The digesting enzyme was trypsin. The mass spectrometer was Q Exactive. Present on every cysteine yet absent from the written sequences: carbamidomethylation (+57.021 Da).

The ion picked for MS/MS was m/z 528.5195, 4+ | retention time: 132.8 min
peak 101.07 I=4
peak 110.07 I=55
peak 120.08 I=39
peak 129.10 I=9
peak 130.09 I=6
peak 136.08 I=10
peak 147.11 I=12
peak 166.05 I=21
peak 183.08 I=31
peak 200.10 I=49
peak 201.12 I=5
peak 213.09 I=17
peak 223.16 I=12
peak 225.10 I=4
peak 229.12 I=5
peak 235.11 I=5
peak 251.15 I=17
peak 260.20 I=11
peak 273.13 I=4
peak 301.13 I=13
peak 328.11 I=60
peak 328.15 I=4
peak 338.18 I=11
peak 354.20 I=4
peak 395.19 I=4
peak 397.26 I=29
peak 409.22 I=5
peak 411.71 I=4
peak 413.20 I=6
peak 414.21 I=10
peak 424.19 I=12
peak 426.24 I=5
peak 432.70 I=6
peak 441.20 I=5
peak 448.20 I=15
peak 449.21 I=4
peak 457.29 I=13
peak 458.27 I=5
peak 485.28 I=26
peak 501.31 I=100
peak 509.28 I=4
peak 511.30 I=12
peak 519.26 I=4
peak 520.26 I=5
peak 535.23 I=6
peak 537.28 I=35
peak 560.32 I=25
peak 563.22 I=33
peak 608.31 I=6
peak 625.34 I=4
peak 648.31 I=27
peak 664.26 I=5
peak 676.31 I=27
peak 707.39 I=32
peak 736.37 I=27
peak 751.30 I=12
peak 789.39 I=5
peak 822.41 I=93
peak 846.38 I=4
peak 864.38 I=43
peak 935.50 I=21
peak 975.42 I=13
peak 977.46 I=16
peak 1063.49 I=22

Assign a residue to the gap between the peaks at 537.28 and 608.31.
A residue mass of 71.04, that of alanine (A), matches the observed gap of 71.03.

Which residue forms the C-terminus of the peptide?
Residue: lysine (K).

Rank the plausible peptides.
AQISHAQPDDLIDFYHLK
Match confidence: very strong
Other contenders: none found

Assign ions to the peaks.
101.07: immonium Q, 110.07: immonium H, 120.08: immonium F, 129.10: y1-H2O, 130.09: y1-NH3, 136.08: immonium Y, 147.11: y1, 183.08: b2-NH3, 200.10: b2, 201.12: internal IS, 213.09: internal PD, 223.16: internal HL-CO, 225.10: internal SH, 229.12: internal DL, 251.15: internal HL, 260.20: y2, 273.13: internal YH-CO, 301.13: internal YH, 328.11: internal PDD, 338.18: internal ISH, 354.20: y5^2+, 397.26: y3, 409.22: internal ISHA, 411.71: y6^2+, 414.21: internal YHL, 424.19: internal SHAQ, 441.20: internal PDDL, 448.20: internal FYH, 519.26: b5-H2O, 537.28: b5, 560.32: y4, 563.22: internal DFYH, 608.31: b6, 707.39: y5, 736.37: b7, 822.41: y6, 935.50: y7, 1063.49: b10

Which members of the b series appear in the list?
b2, b5, b6, b7 and b10.